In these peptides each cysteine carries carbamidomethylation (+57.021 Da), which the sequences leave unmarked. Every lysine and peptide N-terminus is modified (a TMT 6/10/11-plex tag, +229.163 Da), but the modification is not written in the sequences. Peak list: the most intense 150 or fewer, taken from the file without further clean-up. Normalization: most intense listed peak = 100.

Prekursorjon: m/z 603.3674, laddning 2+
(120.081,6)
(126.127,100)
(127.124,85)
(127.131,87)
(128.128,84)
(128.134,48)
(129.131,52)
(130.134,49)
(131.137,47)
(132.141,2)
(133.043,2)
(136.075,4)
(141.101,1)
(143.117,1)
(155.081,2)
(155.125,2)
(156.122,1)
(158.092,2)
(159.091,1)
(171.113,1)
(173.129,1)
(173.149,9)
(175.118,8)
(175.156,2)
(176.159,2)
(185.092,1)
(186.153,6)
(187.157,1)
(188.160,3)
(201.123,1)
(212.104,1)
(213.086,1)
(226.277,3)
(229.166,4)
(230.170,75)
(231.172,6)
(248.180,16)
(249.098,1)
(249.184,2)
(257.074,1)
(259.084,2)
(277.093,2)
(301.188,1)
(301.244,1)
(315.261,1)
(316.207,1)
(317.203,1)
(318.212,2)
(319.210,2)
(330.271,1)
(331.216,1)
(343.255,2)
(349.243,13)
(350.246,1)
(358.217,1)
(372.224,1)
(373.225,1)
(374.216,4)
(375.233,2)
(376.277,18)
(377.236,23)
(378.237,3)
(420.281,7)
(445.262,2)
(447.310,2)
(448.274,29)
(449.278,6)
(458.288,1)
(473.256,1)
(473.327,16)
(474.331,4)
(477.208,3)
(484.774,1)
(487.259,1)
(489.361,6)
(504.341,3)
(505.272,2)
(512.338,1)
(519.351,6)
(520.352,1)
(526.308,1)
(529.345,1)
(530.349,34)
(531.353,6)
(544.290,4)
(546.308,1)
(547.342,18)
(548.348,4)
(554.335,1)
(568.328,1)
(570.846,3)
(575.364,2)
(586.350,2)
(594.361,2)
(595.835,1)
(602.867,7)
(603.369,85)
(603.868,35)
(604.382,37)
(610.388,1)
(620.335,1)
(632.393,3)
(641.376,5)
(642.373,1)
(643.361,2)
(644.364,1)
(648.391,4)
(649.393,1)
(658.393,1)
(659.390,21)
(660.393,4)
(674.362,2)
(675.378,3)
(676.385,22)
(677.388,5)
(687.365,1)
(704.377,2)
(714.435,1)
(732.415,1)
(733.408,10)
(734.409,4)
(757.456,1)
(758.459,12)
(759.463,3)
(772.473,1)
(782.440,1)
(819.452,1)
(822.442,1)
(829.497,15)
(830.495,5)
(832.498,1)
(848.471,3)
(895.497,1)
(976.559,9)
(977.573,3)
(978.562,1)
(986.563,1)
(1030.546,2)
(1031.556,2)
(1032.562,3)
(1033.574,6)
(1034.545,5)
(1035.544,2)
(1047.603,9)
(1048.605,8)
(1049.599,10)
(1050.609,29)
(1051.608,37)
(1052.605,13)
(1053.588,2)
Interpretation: FASPTPK
Est. probability: 65%
Marked peaks:
reporter ion 126.127
reporter ion 127.131
parent++ 603.369
reporter ion 127.124
reporter ion 128.128
whole tag 230.170
reporter ion 129.131
reporter ion 130.134
reporter ion 128.134
reporter ion 131.137
parent++ isotope 603.868
b2 448.274
b1 377.236
y1 376.277
y2 473.327
y6 829.497
a1 349.243
y5 758.459
b5 733.408
a2 420.281
immonium F 120.081
whole tag isotope 231.172
b2 isotope 449.278
y6 isotope 830.495
y2 isotope 474.331
b5 isotope 734.409
b1 isotope 378.237
y5 isotope 759.463
parent-H2O++ 594.361
reporter ion isotope 132.141
a1 isotope 350.246

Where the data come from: Sampled organism(s): Homo sapiens. The sample: strain: SaOS-2; material: osteosarcoma cells; tmt mix: MST4 overexpression and empty vector control, three replicates each. Protein digestion was performed with trypsin. Which instrument and fragmentation? Orbitrap Fusion and HCD.